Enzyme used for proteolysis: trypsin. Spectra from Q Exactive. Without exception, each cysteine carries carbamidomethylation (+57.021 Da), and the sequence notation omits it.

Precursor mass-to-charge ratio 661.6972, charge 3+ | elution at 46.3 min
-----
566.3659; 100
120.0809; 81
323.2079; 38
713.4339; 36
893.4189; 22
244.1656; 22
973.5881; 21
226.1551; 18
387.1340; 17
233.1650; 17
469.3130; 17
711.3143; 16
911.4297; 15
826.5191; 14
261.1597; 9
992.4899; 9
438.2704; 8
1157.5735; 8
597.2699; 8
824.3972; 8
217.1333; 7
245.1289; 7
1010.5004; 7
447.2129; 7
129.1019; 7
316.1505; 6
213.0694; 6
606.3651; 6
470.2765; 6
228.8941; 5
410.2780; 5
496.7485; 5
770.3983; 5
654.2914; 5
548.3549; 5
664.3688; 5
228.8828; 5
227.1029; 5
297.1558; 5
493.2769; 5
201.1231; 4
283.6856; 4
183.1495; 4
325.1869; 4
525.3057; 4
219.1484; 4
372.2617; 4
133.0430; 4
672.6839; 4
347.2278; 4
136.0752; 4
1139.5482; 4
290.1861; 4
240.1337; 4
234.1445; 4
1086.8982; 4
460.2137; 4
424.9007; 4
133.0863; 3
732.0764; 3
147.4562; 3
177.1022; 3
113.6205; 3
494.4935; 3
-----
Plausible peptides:
#1 CPEPLGGLSVFIFPPKPK (confidence 95%)
Mods: only the fixed ones; Error: -0.1 ppm; Matched intensity: 81%; Backbone bonds with an ion: 13 of 17; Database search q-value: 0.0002; Observed mass: 1982.070 Da; Residues whose order the peaks leave open: C1-E3, P4-L5, P17-K18
Peaks accounted for: 120.08 = F immonium, 129.10 = y1-H2O, 133.04 = a1, 201.12 = LS internal, 217.13 = FP-CO internal, 226.16 = y2-H2O, 227.10 = PE internal, 233.17 = FI-CO internal, 244.17 = y2, 245.13 = FP internal, 261.16 = FI internal, 283.69 = y5++, 323.21 = PPK internal, 325.19 = PLGG internal, 372.26 = y3, 387.13 = b3, 438.27 = PLGGL internal, 469.31 = y4, 470.28 = FPPK internal, 525.31 = PLGGLS internal, 566.37 = y5, 597.27 = b5, 654.29 = b6, 711.31 = b7, 713.43 = y6, 824.40 = b8, 826.52 = y7, 893.42 = b9-H2O, 911.43 = b9, 973.59 = y8, 992.49 = b10-H2O, 1010.50 = b10, 1139.55 = b11-H2O, 1157.57 = b11